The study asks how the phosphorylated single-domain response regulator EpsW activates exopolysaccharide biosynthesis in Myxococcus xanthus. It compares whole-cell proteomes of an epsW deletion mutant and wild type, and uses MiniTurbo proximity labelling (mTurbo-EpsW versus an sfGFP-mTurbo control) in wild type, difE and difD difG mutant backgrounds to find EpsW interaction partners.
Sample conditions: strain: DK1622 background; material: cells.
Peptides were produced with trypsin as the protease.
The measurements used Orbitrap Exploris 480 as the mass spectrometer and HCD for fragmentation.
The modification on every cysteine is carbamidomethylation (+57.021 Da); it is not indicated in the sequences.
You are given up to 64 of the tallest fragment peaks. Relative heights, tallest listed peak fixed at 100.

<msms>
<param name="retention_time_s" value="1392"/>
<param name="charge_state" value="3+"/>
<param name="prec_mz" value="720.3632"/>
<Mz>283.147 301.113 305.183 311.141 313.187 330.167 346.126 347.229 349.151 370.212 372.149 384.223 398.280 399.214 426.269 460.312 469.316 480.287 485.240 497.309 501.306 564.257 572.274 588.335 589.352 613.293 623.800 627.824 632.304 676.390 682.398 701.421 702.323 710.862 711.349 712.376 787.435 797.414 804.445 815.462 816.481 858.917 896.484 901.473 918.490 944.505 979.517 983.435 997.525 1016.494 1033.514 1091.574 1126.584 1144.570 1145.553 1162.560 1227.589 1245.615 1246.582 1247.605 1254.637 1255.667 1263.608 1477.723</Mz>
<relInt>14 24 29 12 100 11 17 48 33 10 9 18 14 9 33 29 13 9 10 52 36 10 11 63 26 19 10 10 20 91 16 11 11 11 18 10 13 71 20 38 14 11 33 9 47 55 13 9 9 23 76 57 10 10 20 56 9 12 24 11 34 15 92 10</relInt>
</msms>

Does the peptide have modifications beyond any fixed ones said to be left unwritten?
No, nothing to report.

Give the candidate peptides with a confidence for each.
LAQLAGQDVTEDNQSELLSK
Estimated confidence: 0.99

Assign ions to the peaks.
313.19 is b3 | 1263.61 is y11 | 676.39 is y6 | 1033.51 is y9 | 797.41 is b8 | 1162.56 is y10 | 497.31 is b5 | 347.23 is y3 | 918.49 is y8 | 426.27 is b4 | 896.48 is b9 | 460.31 is y4 | 589.35 is y5 | 301.11 is internal GQD | 1246.58 is y11-NH3 | 1016.49 is y9-NH3 | 632.30 is y11 2+ | 804.45 is y7 | 384.22 is internal AQLA | 346.13 is internal TED | 682.40 is b7 | 398.28 is a4 | 469.32 is a5 | 979.52 is b10-H2O | 1245.62 is y11-H2O | 330.17 is internal VTE | 370.21 is internal QLAG | 1477.72 is y13 | 1126.58 is b11 | 623.80 is y11-NH3 2+ | 997.53 is b10 | 901.47 is y8-NH3 | 372.15 is internal AGQD | 480.29 is b5-NH3

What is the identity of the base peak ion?
At m/z 313.187: b3, corresponding to the first 3 residues (LAQ), charge 1+.